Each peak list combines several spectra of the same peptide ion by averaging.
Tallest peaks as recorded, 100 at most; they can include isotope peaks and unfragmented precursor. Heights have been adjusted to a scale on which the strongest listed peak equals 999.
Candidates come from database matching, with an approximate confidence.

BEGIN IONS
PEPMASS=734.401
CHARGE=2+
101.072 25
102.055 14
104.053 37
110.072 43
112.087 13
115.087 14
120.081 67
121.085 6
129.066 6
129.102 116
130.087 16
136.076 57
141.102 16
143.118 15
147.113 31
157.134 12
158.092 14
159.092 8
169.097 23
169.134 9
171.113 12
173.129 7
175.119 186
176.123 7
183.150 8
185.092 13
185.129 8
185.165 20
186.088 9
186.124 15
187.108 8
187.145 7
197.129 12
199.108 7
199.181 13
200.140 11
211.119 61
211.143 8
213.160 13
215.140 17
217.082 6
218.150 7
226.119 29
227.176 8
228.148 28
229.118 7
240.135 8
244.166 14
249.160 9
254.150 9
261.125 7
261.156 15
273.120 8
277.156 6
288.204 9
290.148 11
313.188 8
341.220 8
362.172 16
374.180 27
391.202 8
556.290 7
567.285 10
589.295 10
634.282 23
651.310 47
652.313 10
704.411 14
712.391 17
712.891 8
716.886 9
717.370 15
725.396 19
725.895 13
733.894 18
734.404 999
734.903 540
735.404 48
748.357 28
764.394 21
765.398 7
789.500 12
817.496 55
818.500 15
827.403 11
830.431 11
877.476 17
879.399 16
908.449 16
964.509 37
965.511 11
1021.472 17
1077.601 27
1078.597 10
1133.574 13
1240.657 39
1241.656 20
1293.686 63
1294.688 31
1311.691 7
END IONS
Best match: ARYLSLLPYTDR - 99%
Monoisotopic mass: 1466.7882 Da | Explained intensity: 73% | Bond coverage: 8 of 11 | Protein: Small ribosomal subunit protein bS18 (rpsR, P0A7T7) | Position in protein: 62-73 | Taxon: Escherichia coli
Interpreted peaks: [(112.087, "R-17 immonium"), (136.076, "Y immonium"), (158.092, "y1-17"), (175.119, "y1"), (176.123, "y1 isotope"), (183.150, "internal LP-28"), (199.181, "internal LL-28"), (211.119, "b2-17"), (211.143, "internal LP"), (217.082, "internal TD"), (227.176, "internal LL"), (228.148, "b2"), (249.160, "internal YL-28"), (261.125, "internal PY"), (273.120, "y2-17"), (277.156, "internal YL"), (290.148, "y2"), (362.172, "internal PYT"), (374.180, "b3-17"), (634.282, "y5-17"), (651.310, "y5"), (652.313, "y5 isotope"), (704.411, "b6"), (725.396, "parent-18^2+"), (725.895, "parent-18^2+ isotope"), (734.404, "parent^2+"), (734.903, "parent^2+ isotope"), (735.404, "parent^2+ 2nd isotope"), (764.394, "y6"), (765.398, "y6 isotope"), (789.500, "a7"), (817.496, "b7"), (818.500, "b7 isotope"), (877.476, "y7"), (964.509, "y8"), (965.511, "y8 isotope"), (1077.601, "b9"), (1078.597, "b9 isotope"), (1240.657, "y10"), (1241.656, "y10 isotope"), (1293.686, "b11"), (1294.688, "b11 isotope")]

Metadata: Sample from Escherichia coli. Fragmentation used: HCD.